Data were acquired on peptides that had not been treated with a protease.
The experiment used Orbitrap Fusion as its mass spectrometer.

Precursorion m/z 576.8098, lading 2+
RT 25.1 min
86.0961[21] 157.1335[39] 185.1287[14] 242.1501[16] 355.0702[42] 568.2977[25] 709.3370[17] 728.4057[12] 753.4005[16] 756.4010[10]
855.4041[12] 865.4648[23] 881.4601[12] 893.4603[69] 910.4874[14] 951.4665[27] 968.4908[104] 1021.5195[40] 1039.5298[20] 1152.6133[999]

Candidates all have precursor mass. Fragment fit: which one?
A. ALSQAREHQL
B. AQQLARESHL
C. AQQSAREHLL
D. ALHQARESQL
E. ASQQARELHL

The answer is ALSQAREHQL, option A. The b and y ion matches total 7 for A, 1 for B, 1 for C, 4 for D and 1 for E.

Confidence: secure
Peak identities:
immonium L/I: 86.0961
a2: 157.1335
b2: 185.1287
y2-H2O: 242.1501
precursor-NH3++: 568.2977
a7: 728.4057
y6: 753.4005
b7: 756.4010
a8: 865.4648
y7: 881.4601
b8: 893.4603
y8-NH3: 951.4665
y8: 968.4908
b9: 1021.5195
precursor: 1152.6133